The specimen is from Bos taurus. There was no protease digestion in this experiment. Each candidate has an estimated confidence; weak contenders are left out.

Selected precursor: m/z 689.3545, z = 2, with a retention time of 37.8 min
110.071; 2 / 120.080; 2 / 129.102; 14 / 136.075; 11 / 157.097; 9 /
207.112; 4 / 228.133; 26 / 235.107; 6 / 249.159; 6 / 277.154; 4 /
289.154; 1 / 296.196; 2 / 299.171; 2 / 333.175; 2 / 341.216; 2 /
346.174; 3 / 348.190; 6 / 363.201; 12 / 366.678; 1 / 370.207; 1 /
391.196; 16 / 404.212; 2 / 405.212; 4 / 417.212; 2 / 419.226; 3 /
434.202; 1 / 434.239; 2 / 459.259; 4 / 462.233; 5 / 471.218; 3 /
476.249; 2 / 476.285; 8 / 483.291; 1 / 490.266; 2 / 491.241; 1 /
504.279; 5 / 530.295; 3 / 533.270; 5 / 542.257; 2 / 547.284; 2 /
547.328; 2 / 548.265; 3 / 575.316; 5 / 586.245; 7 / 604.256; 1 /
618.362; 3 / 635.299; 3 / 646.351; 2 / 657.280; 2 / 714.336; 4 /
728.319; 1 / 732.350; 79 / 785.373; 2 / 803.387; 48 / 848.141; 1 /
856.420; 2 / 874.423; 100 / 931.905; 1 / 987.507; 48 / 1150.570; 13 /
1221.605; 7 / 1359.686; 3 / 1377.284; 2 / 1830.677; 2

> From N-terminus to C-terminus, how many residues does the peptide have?
Its length is 15 residues.

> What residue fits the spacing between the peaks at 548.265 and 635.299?
The interval measures 87.034 and matches serine (S), residue mass 87.032.

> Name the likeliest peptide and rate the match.
GVAYIAAPSGSAADK
Chance of being right: 99%
Alternative assignments: none found

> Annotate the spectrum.
mz,ion
333.175,y3
404.212,y4
491.241,y5
548.265,y6
635.299,y7
732.350,y8
366.678,y8++
803.387,y9
874.423,y10
987.507,y11
1150.570,y12
1221.605,y13
157.097,b2
228.133,b3
391.196,b4
504.279,b5
575.316,b6
646.351,b7
714.336,y8-H2O
785.373,y9-H2O
856.420,y10-H2O
129.102,a2
363.201,a4
476.285,a5
618.362,a7
207.112,int AY-CO
235.107,int AY
249.159,int YI-CO
277.154,int YI
348.190,int AYI
419.226,int AYIA
471.218,int PSGSAA
136.075,Y immonium

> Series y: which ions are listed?
y3, y4, y5, y6, y7, y8, y9, y10, y11, y12 and y13.